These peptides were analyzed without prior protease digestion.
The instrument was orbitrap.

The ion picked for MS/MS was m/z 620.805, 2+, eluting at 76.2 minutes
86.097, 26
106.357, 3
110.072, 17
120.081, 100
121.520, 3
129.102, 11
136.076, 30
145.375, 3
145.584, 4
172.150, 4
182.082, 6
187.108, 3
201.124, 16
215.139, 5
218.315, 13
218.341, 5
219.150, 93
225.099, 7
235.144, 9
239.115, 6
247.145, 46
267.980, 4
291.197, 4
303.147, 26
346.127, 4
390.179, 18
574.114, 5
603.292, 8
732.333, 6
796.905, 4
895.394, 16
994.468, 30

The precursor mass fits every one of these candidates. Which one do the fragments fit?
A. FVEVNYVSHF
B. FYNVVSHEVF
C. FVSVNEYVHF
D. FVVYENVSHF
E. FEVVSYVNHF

Answer: D
The b and y ion matches total 4 for A, 0 for B, 3 for C, 7 for D and 1 for E.

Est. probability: 0.99
Matched peaks: 110.072 -> imm H; 120.081 -> imm F; 136.076 -> imm Y; 187.108 -> internal VS; 219.150 -> a2; 225.099 -> internal SH; 247.145 -> b2; 303.147 -> y2; 390.179 -> y3; 603.292 -> y5; 732.333 -> y6; 895.394 -> y7; 994.468 -> y8